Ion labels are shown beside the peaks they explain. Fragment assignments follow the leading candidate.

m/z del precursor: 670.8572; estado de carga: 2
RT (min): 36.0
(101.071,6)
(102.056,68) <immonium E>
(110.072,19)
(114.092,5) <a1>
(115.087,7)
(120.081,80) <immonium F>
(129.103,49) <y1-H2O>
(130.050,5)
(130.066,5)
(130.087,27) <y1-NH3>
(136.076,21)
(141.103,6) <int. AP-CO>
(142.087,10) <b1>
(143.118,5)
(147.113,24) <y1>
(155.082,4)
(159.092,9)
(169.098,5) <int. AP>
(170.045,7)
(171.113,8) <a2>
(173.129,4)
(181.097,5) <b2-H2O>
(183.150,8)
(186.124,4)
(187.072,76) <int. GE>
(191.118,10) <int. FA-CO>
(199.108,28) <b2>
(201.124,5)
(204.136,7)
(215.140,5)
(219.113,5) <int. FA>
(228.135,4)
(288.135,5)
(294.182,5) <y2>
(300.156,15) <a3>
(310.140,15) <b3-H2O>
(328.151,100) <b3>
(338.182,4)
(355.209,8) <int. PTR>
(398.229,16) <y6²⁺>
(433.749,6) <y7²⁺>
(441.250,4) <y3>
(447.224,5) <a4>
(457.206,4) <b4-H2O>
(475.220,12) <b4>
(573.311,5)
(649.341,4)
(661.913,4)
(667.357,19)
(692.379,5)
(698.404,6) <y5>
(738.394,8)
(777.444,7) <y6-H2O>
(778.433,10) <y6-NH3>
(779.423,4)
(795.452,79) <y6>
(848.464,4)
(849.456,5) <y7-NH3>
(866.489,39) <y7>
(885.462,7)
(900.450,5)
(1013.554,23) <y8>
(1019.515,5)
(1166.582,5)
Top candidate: (+27.99)-LGEFAPTRFFK - high
Modifications: formylation on the N-terminus
Molecular formula: C65H93N15O16
Mass error: +5.5 ppm
Intensity explained: 78%
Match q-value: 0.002
Taxon: Nitrospira moscoviensis

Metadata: The sample under study is from Nitrospira moscoviensis. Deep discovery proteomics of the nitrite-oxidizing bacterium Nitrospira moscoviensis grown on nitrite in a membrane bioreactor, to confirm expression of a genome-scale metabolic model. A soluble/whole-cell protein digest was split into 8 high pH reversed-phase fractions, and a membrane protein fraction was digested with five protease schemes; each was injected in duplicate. Sample details: strain: M-1; genome: NZ_CP011801.1; material: cells; medium: NOB mineral salts medium with nitrite; setting: membrane bioreactor, steady state; extract: membrane protein fraction (DDM solubilised). Proteolysis: trypsin. Data were collected on Q Exactive.